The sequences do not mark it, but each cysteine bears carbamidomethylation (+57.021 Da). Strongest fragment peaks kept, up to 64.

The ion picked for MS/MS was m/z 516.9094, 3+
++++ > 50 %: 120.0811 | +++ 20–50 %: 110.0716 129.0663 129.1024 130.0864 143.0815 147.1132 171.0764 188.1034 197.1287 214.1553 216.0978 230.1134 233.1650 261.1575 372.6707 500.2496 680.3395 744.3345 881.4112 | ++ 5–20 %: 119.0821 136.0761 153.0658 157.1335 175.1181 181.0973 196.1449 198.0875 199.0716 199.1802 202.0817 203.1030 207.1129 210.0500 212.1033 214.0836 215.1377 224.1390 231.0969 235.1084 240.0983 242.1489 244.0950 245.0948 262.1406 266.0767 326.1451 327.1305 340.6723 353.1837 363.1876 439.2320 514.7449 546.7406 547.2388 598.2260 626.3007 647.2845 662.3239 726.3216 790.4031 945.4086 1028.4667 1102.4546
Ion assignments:
ion	m/z
y1 +K	147.11
y2 +D	262.14
y3 +T	363.19
y4 +H	500.25
y5 +M[Oxidation]	647.28
y6 +P	744.33
y6(2+)	372.67
y8 +SN	945.41
y9(2+) +F	546.74
b2 +NT	216.10
y1-H2O	129.10
y1-NH3	130.09
y6-CH4SO	680.34
y6-H2O	726.32
y6-CH4SO(2+)	340.67
y8-CH4SO	881.41
y9-CH4SO(2+)	514.74
b2-H2O	198.09
b2-NH3	199.07
b3-H2O	326.15
b3-NH3	327.13
b4-H2O	439.23
a2	188.10
int SN	202.08
int FS-CO	207.11
int NP	212.10
int QI-CO	214.16
int TQ	230.11
int IF-CO	233.17
int FS	235.11
int QI	242.15
int PM[Oxidation]	245.09
int IF	261.16
int PM[Oxidation]HTD	598.23
H immonium	110.07
F immonium	120.08
Suggested sequence: NTQIFSNPM[Oxidation]HTDK
Match confidence: near certain
PTMs: oxidation on M9 | Monoisotopic mass: 1547.7038 Da | Precursor error: +1.6 ppm | Matched intensity: 66% | Cleavages seen: 9 of 12 | Residues whose order the peaks leave open: N1-T2, Q3-I4, S6-N7

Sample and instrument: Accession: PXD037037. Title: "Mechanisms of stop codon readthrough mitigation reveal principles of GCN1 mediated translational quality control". Species listed for the study: Caenorhabditis elegans and Homo sapiens. Digestion protease: trypsin. Measured on Q Exactive HF (HCD).